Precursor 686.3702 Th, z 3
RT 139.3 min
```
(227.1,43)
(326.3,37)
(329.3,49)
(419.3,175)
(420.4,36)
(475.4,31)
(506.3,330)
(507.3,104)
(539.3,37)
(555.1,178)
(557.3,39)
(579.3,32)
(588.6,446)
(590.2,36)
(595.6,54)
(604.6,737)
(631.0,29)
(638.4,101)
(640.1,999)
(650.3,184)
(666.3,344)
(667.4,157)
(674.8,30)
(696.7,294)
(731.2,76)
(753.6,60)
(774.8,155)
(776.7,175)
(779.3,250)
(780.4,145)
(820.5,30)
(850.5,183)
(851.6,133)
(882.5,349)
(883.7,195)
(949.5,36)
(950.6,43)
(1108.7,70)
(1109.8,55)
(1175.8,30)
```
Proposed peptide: (+229.16)-VPLVDEPEVALC(+57.02)SPFR (prob. 99%)
Modified residues: a TMT 6/10/11-plex tag on the N-terminus and carbamidomethylation on C12
Chemical formula: C90[13C]4H150N21[15N]O27S
Calculated monoisotopic mass: 2056.0866 Da
Precursor error: +1.1 ppm
Protein match: RING-type domain-containing protein (PAPYR_2627, A0ABQ8UUW8)
Organism: Paratrimastix pyriformis
Order not shown by the fragments: P2-L3, P7-E8, P14-R16
Peak labels:
```
(227.1,43) <unknown>
(326.3,37) <unknown>
(329.3,49) <b1>
(419.3,175) <y3>
(420.4,36) <y3 M+1>
(475.4,31) <y8++>
(506.3,330) <y4>
(507.3,104) <y4 M+1>
(539.3,37) <b3>
(555.1,178) <b8++>
(557.3,39) <unknown>
(579.3,32) <y10-H2O++>
(588.6,446) <y10++>
(590.2,36) <unknown>
(595.6,54) <b9-H2O++>
(604.6,737) <b9++>
(631.0,29) <b10-H2O++>
(638.4,101) <b4>
(640.1,999) <b10++>
(650.3,184) <unknown>
(666.3,344) <y5>
(667.4,157) <y5 M+1>
(674.8,30) <unknown>
(696.7,294) <b11++>
(731.2,76) <unknown>
(753.6,60) <b5>
(774.8,155) <unknown>
(776.7,175) <b12++>
(779.3,250) <y6>
(780.4,145) <y6 M+1>
(820.5,30) <unknown>
(850.5,183) <y7>
(851.6,133) <unknown>
(882.5,349) <b6>
(883.7,195) <b6 M+1>
(949.5,36) <y8>
(950.6,43) <unknown>
(1108.7,70) <b8>
(1109.8,55) <b8 M+1>
(1175.8,30) <y10>
```

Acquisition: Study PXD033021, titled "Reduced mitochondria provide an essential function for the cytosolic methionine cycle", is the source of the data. The sample was obtained from Paratrimastix pyriformis. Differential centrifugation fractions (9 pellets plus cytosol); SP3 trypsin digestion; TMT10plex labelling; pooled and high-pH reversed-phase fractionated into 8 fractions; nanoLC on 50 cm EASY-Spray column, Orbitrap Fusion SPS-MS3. Sample details: material: cells; tmt channels: differential centrifugation subcellular fractions (LOPIT). Proteins were digested with trypsin. Fragmentation: CID; instrument: Orbitrap Fusion. Low-resolution MS/MS; allow 0.5 m/z on fragment masses.